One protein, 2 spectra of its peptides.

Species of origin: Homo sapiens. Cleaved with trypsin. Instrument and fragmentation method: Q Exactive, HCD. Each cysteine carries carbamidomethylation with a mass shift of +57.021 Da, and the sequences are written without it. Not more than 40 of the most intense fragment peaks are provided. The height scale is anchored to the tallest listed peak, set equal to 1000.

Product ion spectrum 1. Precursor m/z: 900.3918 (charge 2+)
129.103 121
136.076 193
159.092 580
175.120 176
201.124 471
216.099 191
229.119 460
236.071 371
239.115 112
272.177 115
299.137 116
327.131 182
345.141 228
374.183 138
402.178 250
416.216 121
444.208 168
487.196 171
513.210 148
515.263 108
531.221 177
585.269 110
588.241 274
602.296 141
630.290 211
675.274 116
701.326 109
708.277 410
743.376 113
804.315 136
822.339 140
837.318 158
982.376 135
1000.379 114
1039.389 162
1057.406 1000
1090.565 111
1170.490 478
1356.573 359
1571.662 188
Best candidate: VESGAWIGYEHTSFCG
P(correct): 0.99
Annotated peaks: 236.07 y2, 708.28 y6, 837.32 y7, 1000.38 y8, 1057.41 y9, 1170.49 y10, 1356.57 y11, 1571.66 y14, 229.12 b2, 444.21 b5, 630.29 b6, 743.38 b7, 982.38 y8-H2O, 1039.39 y9-H2O, 201.12 a2, 416.22 a5, 602.30 a6, 216.10 int SGA, 239.12 int HT, 345.14 int ESGA, 402.18 int SGAW, 487.20 int GYEH, 531.22 int YEHT, 136.08 imm. Y, 159.09 imm. W

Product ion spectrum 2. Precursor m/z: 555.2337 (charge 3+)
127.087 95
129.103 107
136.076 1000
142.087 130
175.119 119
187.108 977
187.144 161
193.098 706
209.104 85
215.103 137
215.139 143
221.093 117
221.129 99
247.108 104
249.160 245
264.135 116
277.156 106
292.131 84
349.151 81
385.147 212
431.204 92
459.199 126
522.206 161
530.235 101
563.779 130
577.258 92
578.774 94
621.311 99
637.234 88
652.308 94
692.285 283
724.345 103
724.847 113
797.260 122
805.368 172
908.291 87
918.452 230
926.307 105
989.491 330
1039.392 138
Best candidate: GYQYILECDHHGGD
P(correct): 0.99
Annotated peaks: 385.15 y4, 522.21 y5, 637.23 y6, 797.26 y7, 926.31 y8, 1039.39 y9, 221.09 b2, 349.15 b3, 908.29 y8-H2O, 193.10 a2, 136.08 imm. Y

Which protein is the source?
Beta-crystallin A3 (CRYBA1, P05813).

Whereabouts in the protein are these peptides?
VESGAWIGYEHTSFCG (68-83), GYQYILECDHHGGD (178-191).

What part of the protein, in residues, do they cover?
Residue count: 30 covered of 215 total (14%).